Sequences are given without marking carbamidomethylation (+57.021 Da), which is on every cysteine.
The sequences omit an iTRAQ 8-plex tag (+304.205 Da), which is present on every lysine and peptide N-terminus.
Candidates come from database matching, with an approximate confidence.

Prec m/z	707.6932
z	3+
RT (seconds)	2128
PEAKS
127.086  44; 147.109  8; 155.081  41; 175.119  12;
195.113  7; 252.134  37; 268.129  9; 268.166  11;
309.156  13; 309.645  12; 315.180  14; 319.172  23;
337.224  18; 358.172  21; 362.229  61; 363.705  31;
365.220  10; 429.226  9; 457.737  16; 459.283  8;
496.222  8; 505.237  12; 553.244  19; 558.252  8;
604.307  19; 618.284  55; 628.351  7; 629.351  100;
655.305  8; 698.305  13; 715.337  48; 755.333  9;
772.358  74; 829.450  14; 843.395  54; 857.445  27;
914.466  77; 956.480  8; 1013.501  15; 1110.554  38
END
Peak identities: 175.119 (y1 +R); 319.172 (y3 +SG); 505.237 (y5 +GE); 618.284 (y6 +P[Oxidation]); 309.645 (y6++); 715.337 (y7 +P); 358.172 (y7++); 772.358 (y8 +G); 843.395 (y9 +A); 956.480 (y10 +L); 1013.501 (y11 +G); 1110.554 (y12 +P); 604.307 (y13++ +P); 459.283 (b2 +GP); 629.351 (b4 +P[Oxidation]G); 857.445 (b6 +PM); 914.466 (b7 +G); 698.305 (y7-NH3); 755.333 (y8-NH3); 829.450 (a6); 127.086 (int GP-CO); 155.081 (int GP); 195.113 (int PP); 252.134 (int GPP); 268.129 (int PP[Oxidation]G); 268.166 (int PGL); 309.156 (int GPPG); 365.220 (int PPGL); 496.222 (int PP[Oxidation]GPM); 553.244 (int PP[Oxidation]GPMG)
Likeliest peptide: GPP[Oxidation]GPMGPPGLAGPP[Oxidation]GESGR 70%; alternatively something else 30%
Precursor neutral mass: 2120.058 Da

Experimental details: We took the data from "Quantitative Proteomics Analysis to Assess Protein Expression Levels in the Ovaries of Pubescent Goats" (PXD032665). The sample was taken from Capra hircus. Sample details: strain: Anhui white goat; material: ovary; itraq mix: prepubertal and pubertal ovaries. Protein cleavage by trypsin. Instrument of acquisition: Q Exactive HF.